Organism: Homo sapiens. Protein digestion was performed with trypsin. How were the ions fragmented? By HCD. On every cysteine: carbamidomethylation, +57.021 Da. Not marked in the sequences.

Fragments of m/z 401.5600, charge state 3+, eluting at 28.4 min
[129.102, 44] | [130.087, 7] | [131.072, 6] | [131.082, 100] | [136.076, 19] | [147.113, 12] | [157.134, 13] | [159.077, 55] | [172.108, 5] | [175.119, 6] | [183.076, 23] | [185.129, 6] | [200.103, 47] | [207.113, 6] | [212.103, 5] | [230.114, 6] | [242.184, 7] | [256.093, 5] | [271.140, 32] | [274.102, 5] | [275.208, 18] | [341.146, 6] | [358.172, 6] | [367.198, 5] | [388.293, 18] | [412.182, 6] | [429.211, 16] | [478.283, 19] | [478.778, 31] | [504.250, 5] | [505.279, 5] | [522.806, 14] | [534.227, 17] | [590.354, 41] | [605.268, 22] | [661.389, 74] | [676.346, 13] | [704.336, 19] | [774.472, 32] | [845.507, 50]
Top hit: SAAQALASDLKK
Confidence: 0.90
Close rivals: none in contention
Modifications: none; Monoisotopic mass: 1201.6667 Da; Matched intensity: 82%; Source protein: Testis-expressed protein 13A (TEX13A, Q9BXU3); Position in protein: 102-113; Organism: Homo sapiens; Neutral mass: 1201.658 Da; Residues whose order the peaks leave open: S1-A2, S8-D9
Fragment annotation:
- 147.113: y1 +K
- 275.208: y2 +K
- 388.293: y3 +L
- 590.354: y5 +SD
- 661.389: y6 +A
- 774.472: y7 +L
- 845.507: y8 +A
- 522.806: y10²⁺ +AQ
- 159.077: b2 +SA
- 230.114: b3 +A
- 358.172: b4 +Q
- 429.211: b5 +A
- 129.102: y1-H2O
- 130.087: y1-NH3
- 478.283: y9-H2O²⁺
- 478.778: y9-NH3²⁺
- 212.103: b3-H2O
- 341.146: b4-NH3
- 412.182: b5-NH3
- 131.082: a2
- 157.134: internal AL-CO
- 172.108: internal AQ-CO
- 185.129: internal AL
- 200.103: internal AQ
- 242.184: internal LK
- 256.093: internal ASD-H2O
- 271.140: internal AAQ
- 274.102: internal ASD